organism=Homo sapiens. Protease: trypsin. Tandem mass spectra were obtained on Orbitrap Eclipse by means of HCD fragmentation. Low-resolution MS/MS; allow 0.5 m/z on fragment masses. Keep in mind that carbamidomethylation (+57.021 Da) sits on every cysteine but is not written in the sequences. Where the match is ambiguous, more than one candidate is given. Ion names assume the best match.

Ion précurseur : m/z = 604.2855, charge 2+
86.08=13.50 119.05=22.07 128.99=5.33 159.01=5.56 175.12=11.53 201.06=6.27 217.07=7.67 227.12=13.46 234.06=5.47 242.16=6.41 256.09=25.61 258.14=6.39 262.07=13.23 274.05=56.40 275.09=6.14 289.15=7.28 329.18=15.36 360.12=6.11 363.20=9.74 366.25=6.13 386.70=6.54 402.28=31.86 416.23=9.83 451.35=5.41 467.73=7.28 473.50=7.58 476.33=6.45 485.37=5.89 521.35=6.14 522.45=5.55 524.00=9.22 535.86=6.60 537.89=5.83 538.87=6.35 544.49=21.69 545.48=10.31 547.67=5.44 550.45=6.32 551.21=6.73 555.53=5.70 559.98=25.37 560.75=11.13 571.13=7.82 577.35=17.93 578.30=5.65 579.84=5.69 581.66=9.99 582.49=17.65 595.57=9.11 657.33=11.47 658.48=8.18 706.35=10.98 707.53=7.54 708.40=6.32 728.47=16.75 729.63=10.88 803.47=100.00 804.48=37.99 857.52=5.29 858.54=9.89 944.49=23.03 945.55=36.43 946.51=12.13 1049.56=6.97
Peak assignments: y1 at 175.12, y2 at 262.07, y3 at 363.20, y4 at 476.33, y5 at 577.35, y5²⁺ at 289.15, y6 at 706.35, y7 at 803.47, y7²⁺ at 402.28, y8²⁺ at 467.73, y9 at 1049.56, b2 at 159.01, b3 at 274.05, y10-H2O²⁺ at 559.98, b3-H2O at 256.09, prec-H2O²⁺ at 595.57, immonium L/I at 86.08, y5 13C at 578.30, y7 13C at 804.48
Rank 1: ASDMPETITSR - almost certain
Modified residues: none | Formula: C48H82N14O20S | Backbone bonds with an ion: 9 of 10 | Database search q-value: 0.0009 | Protein: Signal peptide peptidase (HM13, Q8TCT9) | Species: Homo sapiens | Neutral mass: 1206.556 Da | Peptide ends: one end was not made by the enzyme | Residues whose order the peaks leave open: A1-S2